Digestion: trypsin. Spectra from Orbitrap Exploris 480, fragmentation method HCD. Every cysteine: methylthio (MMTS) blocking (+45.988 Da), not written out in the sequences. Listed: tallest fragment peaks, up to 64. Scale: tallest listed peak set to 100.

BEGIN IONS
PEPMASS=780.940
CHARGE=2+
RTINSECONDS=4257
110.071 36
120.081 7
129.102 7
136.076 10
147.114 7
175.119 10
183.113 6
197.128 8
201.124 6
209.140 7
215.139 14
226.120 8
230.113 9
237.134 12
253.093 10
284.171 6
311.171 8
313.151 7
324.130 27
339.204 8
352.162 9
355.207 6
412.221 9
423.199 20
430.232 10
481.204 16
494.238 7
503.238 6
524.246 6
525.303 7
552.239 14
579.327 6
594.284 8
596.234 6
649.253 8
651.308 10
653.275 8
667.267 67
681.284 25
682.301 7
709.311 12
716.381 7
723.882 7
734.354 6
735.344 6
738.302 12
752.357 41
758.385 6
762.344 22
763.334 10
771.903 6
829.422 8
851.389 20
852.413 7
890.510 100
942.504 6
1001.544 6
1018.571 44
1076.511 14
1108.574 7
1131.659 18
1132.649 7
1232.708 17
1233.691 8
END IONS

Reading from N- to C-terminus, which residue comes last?
Arginine (R)

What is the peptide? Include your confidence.
VTQTLQPTLYQIR
Chance of being right: 99%

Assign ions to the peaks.
y7	890.510
y8	1018.571
y9	1131.659
y10	1232.708
imm(Y)	136.076
y1	175.119
b4	430.232
b4-H2O	412.221
b3-H2O	311.171
int. LQP	339.204
b5-H2O	525.303
y4	579.327
b2	201.124
y8-NH3	1001.544
b2-H2O	183.113